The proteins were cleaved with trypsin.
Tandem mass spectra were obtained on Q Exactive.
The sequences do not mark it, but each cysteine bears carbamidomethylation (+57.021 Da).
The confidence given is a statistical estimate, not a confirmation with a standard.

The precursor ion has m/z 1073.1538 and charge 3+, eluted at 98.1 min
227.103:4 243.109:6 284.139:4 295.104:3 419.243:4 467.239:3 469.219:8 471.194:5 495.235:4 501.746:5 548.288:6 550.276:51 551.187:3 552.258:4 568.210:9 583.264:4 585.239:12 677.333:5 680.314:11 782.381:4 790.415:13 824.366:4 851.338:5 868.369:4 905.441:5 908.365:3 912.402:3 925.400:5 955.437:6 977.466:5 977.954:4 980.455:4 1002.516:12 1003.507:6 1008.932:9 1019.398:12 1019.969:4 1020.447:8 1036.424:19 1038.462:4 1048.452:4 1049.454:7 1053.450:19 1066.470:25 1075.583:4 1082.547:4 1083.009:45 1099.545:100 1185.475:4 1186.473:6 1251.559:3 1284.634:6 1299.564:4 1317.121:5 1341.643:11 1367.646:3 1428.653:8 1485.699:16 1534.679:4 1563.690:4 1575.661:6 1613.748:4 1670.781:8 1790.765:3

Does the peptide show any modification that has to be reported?
No modifications to list.

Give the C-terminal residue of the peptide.
R, that is, arginine.

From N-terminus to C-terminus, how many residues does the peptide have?
Length: 30 residues.

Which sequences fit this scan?
NQNNNPWGQPGGPWGQGSGGQPPDLEEMLR (very strong)

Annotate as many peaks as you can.
1099.545: y9, 550.276: y9 2+, 1083.009: y21 2+, 1036.424: b9-NH3, 1053.450: b9, 1485.699: y14, 790.415: y6, 585.239: b5, 1341.643: y12, 568.210: b5-NH3, 469.219: int. PWGQ, 1670.781: y16, 548.288: y4, 243.109: b2, 1284.634: y11, 925.400: b8, 677.333: y5, 501.746: y8 2+, 1317.121: y25 2+, 905.441: y7, 471.194: b4, 851.338: b7-NH3, 977.466: y18 2+, 495.235: int. PGGPW, 284.139: int. PW, 868.369: b7, 552.258: int. PGGPWG, 419.243: y3, 1613.748: y15, 908.365: b8-NH3

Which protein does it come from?
Protein HflK (hflK, A0ABX6EL33, Methylocystis rosea), residues 15 to 44.

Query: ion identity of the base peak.
Identity of m/z 1099.545: y9 - the last 9 residues (PPDLEEMLR), charge 1+.

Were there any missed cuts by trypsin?
None present.

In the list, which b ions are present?
b2, b4, b5, b7, b8 and b9.